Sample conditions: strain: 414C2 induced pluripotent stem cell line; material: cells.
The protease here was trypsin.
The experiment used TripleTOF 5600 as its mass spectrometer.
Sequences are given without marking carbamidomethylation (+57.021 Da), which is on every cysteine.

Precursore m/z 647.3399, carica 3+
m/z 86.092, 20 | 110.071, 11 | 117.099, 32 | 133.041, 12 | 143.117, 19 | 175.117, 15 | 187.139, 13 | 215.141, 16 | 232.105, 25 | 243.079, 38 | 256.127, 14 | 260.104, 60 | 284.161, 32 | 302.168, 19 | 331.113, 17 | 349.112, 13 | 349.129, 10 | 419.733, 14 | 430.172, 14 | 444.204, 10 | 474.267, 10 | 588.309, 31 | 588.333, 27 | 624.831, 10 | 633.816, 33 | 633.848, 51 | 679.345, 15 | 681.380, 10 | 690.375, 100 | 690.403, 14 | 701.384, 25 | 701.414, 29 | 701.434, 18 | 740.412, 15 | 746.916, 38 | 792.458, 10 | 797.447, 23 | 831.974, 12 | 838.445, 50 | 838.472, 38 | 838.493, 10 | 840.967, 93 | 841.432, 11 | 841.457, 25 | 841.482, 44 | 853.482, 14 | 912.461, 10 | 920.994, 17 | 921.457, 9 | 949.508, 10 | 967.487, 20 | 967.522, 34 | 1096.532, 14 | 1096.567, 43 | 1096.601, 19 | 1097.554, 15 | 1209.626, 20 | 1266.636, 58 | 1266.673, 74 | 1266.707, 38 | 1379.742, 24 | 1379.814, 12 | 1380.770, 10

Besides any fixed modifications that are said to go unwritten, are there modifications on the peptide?
None to report.

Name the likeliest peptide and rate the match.
VCSTLLGLEEHLNALDR 99%

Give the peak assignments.
690.375 -> y12²⁺, 260.104 -> b2, 1266.636 -> y11, 838.445 -> y7, 746.916 -> y13²⁺, 633.816 -> y11²⁺, 284.161 -> internal-STL-H2O, 588.309 -> y5, 701.384 -> y6, 1379.742 -> y12, 797.447 -> y14²⁺, 967.487 -> y8, 1209.626 -> y10, 302.168 -> internal-STL, 175.117 -> y1, 1096.532 -> y9, 430.172 -> b4-H2O, 419.733 -> y7²⁺, 133.041 -> C(cam) immonium, 110.071 -> H immonium, 474.267 -> y4, 912.461 -> y16-NH3²⁺, 624.831 -> y11-H2O²⁺

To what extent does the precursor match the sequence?
theoretical_mz=647.3350; error=+7.5 ppm.

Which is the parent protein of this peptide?
Triokinase/FMN cyclase (TKFC, Q3LXA3), residues 381 to 397.

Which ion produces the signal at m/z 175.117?
The annotation at m/z 175.117 is y1, which stands for the last residue (R), charge 1+.